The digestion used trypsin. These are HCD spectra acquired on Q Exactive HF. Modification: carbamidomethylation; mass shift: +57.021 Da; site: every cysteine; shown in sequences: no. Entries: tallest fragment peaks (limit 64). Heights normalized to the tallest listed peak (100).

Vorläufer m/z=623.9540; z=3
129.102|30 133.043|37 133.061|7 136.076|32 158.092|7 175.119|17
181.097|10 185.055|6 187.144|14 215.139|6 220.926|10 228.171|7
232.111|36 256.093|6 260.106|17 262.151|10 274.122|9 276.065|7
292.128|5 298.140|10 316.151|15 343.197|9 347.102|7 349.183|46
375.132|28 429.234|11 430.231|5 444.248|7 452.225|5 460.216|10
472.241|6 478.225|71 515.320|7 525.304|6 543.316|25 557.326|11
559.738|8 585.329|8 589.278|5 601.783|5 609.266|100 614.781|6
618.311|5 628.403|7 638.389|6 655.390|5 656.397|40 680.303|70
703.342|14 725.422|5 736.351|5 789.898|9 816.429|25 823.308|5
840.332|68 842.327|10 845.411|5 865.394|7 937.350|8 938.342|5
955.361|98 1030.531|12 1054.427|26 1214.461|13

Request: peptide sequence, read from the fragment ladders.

The precursor ion (m/z 623.9540, charge 3+) has a neutral mass of 1868.840 Da.

y ions in order from the C-terminus, measured from water plus a proton (19.018):
y1 175.119: +156.101 = R
y2 262.151: +87.032 = S
y3 349.183: +87.032 = S
y4 478.225: +129.042 = E
y5 609.266: +131.041 = M
y6 680.303: +71.037 = A
y7 840.332: +160.029 = C(+57.02)
y8 955.361: +115.029 = D
y9 1054.427: +99.066 = V
y10 1214.461: +160.034 = C(+57.02)
From: last y ion; to: whole peptide (MH+); difference: 655.39 = an unassigned stretch

b ions: N-terminus first, starting mass one proton (1.007):
b2 228.171: +227.164 = possibly K + V (order not shown)
b3 343.197: +115.026 = D
b4 430.231: +87.034 = S
b5 543.316: +113.085 = L/I
b6 656.397: +113.081 = L/I
b7 816.429: +160.032 = C(+57.02)
b9 1030.531: +214.102 = possibly D + V (order not shown)

Combined: <gap 227.164>DSLLCVDCAMESSR. These steps give only the mass of each gap. L = Leu or Ile.

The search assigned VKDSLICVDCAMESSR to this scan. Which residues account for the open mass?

Gap 227.164 -> VK (227.163)
The whole peptide comes to 1868.843 Da, against 1868.840 measured.

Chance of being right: 98%
Fragment assignments: y1 (175.12), y2 (262.15), y3 (349.18), y4 (478.23), y5 (609.27), y6 (680.30), y7 (840.33), y8 (955.36), y9 (1054.43), y10 (1214.46), b2 (228.17), b3 (343.20), b4 (430.23), b5 (543.32), b6 (656.40), b7 (816.43), b9 (1030.53), y1-NH3 (158.09), y4-H2O (460.22), y7-NH3 (823.31), y8-H2O (937.35), y8-NH3 (938.34), b5-H2O (525.30), b6-H2O (638.39), a5 (515.32), a6 (628.40), CV-CO internal (232.11), CV internal (260.11), IC internal (274.12), DC internal (276.07), DSL-H2O internal (298.14), DSL internal (316.15), DCA internal (347.10), CVD internal (375.13), DSLI internal (429.23), KDSL internal (444.25), immonium C(cam) (133.04)